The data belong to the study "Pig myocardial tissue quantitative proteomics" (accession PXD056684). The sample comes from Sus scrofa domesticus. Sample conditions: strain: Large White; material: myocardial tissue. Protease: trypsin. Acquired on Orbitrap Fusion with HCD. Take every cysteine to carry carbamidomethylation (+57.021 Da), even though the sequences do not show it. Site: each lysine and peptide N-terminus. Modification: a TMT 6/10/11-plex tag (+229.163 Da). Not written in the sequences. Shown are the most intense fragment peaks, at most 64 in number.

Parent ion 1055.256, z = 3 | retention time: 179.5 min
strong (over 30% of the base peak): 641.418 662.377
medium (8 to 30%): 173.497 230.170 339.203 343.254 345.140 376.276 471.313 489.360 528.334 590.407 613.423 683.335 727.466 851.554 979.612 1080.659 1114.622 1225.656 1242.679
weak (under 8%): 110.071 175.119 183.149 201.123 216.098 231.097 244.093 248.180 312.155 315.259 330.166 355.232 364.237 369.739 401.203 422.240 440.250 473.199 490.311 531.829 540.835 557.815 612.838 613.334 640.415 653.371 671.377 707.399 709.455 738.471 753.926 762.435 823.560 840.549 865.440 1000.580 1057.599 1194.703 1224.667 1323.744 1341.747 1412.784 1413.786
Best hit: LQGLPLQTNEVTEVAVQGGCIHTLK (99%)
Modifications: only the fixed ones
Calculated monoisotopic mass: 3162.7477 Da
Bond coverage: 21 of 24
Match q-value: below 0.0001
Order not shown by the fragments: V11-V14
Ions assigned: b(4) (641.418); y(10)-H2O++ (662.377); b(6) (851.554); b(7) (979.612); y(4) (727.466); y(3) (590.407); y(1) (376.276); b(3) (528.334); intact tag (230.170); a(4) (613.423); y(8) (1114.622); y(2) (489.360); int PLQ (339.203); b(2) (471.313); int PLQTNE (683.335); int TNE (345.140); b(1) (343.254); b(8) (1080.659); y(9)-NH3 (1225.656); y(9) (1242.679); y(9)-NH3++ (613.334); int NE (244.093); int TE (231.097); y(5) (840.549); y(10) (1341.747); int TN (216.098); int EVT (330.166); y(8)++ (557.815); imm(H) (110.071); y(11) isotope (1413.786); y(11) (1412.784); int EVT-H2O (312.155); y(7) (1057.599); y(4)-H2O++ (355.232); b(10) (1323.744); y(9)-H2O++ (612.838); y(10)++ (671.377); y(4)++ (364.237); a(1) (315.259); b(9) (1194.703); b(5) (738.471); int VT (201.123); a(6) (823.560); y(6) (1000.580); y(4)-H2O (709.455); int TEVA (401.203); int PLQT (440.250); y(9)-H2O (1224.667); int QTNE (473.199)